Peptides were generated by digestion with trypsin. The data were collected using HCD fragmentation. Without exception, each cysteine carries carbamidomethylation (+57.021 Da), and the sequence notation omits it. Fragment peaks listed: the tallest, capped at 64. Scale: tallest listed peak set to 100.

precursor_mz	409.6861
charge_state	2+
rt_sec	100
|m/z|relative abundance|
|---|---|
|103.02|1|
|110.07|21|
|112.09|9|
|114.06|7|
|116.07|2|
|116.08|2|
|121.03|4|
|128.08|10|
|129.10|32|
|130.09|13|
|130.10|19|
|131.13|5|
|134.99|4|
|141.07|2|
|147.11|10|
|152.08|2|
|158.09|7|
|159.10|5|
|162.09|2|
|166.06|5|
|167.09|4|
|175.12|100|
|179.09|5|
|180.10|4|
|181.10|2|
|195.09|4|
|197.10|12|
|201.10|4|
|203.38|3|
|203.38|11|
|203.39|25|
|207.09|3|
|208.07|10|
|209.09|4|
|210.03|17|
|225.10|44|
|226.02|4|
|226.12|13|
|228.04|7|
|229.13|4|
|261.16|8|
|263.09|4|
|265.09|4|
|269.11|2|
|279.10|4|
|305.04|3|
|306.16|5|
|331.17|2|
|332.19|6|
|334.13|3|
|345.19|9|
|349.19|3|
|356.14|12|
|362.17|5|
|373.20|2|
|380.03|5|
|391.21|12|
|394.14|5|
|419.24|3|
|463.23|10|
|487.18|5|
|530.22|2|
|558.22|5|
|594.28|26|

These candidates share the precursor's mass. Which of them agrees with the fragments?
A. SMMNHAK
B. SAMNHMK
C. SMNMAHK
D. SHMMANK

Final answer: D, SHMMANK. Matching b and y ions: 1 for A, 1 for B, 1 for C and 9 for D.

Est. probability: 0.99
Fragment assignments: [(110.07, "imm. H"), (129.10, "y1-18"), (130.09, "y1-17"), (147.11, "y1"), (197.10, "a2"), (207.09, "b2-18"), (225.10, "b2"), (261.16, "y2"), (332.19, "y3"), (334.13, "int(MMA)"), (356.14, "b3"), (463.23, "y4"), (487.18, "b4"), (530.22, "a5"), (558.22, "b5"), (594.28, "y5")]